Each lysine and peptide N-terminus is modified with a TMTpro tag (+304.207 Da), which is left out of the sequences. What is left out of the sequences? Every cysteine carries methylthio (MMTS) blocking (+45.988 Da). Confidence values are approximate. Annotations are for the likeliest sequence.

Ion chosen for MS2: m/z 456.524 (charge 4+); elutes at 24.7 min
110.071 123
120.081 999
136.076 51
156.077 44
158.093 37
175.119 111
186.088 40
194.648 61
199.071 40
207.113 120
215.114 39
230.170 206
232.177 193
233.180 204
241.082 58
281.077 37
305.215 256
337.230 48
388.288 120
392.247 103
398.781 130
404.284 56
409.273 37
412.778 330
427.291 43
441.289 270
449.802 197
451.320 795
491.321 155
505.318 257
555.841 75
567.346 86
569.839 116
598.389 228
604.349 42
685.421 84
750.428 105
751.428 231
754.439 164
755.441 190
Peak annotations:
imm F	120.081
internal GQ-CO	158.093
internal GQ	186.088
whole tag	305.215
b1	392.247
b2^2	412.778
b3^2	441.289
y1	451.320
b4^2	505.318
b5^2	569.839
y2	598.389
b6-H2O^2	604.349
y3	685.421
Proposed sequence: SKGQESFK
Est. probability: 99%
Also possible: none in contention
Mods: only the fixed ones
Calculated mass: 1822.0770 Da
Matched intensity: 55%
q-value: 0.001
Protein: Nucleophosmin (NPM1, P06748)
Location: 222-229
Measured neutral mass: 1822.067 Da

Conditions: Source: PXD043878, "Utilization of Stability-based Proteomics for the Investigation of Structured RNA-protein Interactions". The sample analysed here came from Homo sapiens. Sample details: strain: LNCaP; material: nuclear lysate. The protease here was trypsin. Fragmentation: HCD; instrument: Orbitrap Exploris 480.